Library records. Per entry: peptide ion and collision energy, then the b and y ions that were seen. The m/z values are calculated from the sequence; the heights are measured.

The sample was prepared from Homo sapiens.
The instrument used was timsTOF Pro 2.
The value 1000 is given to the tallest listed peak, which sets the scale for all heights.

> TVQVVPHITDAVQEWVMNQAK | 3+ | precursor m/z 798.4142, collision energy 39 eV
1) {1517.796, 250} b14
2) {1303.646, 473} y11
3) {1260.695, 300} b12
4) {1232.609, 173} y10
5) {1161.626, 268} b11
6) {1133.541, 354} y9
7) {1097.060, 359} y19++
8) {1088.546, 368} b19++
9) {1033.030, 409} y18++
10) {1024.517, 555} b18++
11) {1005.482, 795} y8
12) {933.962, 1000} y16++
13) {876.440, 823} y7
14) {874.515, 177} b8
15) {759.402, 536} b14++
16) {690.360, 464} y6
17) {591.292, 664} y5
18) {581.317, 177} b11++
19) {503.245, 164} y8++
20) {460.251, 473} y4

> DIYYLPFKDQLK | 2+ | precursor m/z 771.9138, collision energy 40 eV
1) {1283.631, 172} b10
2) {1155.572, 711} b9
3) {1151.646, 742} y9
4) {988.583, 422} y8
5) {875.499, 1000} y7
6) {668.329, 438} b5
7) {631.377, 578} y5
8) {555.245, 688} b4
9) {503.282, 719} y4
10) {392.182, 781} b3
11) {229.118, 594} b2

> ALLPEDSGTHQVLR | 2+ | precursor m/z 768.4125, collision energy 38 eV
1) {1238.612, 848} y11
2) {1141.560, 1000} y10
3) {1012.517, 753} y9
4) {897.490, 833} y8
5) {810.458, 536} y7
6) {726.367, 493} b7
7) {652.389, 602} y5
8) {639.335, 971} b6
9) {515.330, 413} y4
10) {395.265, 609} b4
11) {298.213, 964} b3

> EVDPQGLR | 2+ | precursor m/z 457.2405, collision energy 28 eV
1) {685.363, 559} y6
2) {570.336, 1000} y5
3) {473.283, 712} y4
4) {345.224, 169} y3
5) {344.145, 410} b3
6) {288.203, 515} y2

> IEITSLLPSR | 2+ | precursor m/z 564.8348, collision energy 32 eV
1) {1015.578, 465} y9
2) {886.536, 682} y8
3) {773.452, 559} y7
4) {770.466, 147} b7
5) {672.404, 612} y6
6) {657.382, 200} b6
7) {585.372, 588} y5
8) {472.288, 688} y4
9) {359.204, 535} y3
10) {356.218, 800} b3
11) {243.134, 1000} b2

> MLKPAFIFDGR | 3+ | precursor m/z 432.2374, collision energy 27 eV
1) {922.478, 704} y8
2) {825.425, 281} y7
3) {801.469, 525} b7
4) {754.388, 623} y6
5) {688.385, 479} b6
6) {607.320, 944} y5
7) {541.317, 475} b5
8) {494.236, 1000} y4
9) {461.743, 658} y8++
10) {373.227, 607} b3
11) {347.167, 617} y3
12) {232.140, 704} y2

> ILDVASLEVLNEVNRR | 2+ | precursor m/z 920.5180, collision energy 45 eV
1) {900.501, 324} y7
2) {841.467, 344} b8
3) {599.340, 1000} b6
4) {544.331, 912} y4
5) {342.202, 453} b3

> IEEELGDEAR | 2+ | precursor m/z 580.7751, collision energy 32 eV
1) {1047.459, 605} y9
2) {918.416, 624} y8
3) {789.374, 1000} y7
4) {660.331, 900} y6
5) {547.247, 938} y5
6) {501.219, 524} b4
7) {490.226, 471} y4
8) {375.199, 576} y3
9) {372.177, 786} b3
10) {246.156, 448} y2
11) {243.134, 609} b2

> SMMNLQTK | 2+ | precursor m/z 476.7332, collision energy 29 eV
1) {865.427, 389} y7
2) {734.387, 1000} y6
3) {603.346, 1000} y5
4) {577.247, 449} b5
5) {489.303, 648} y4
6) {464.163, 671} b4
7) {376.219, 769} y3

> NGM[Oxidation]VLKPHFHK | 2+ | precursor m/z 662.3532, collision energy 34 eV
1) {1040.535, 878} b9
2) {1005.599, 450} y8
3) {906.531, 794} y7
4) {793.447, 718} y6
5) {756.407, 1000} b7
6) {665.352, 244} y5
7) {659.354, 985} b6
8) {531.260, 725} b5
9) {319.107, 885} b3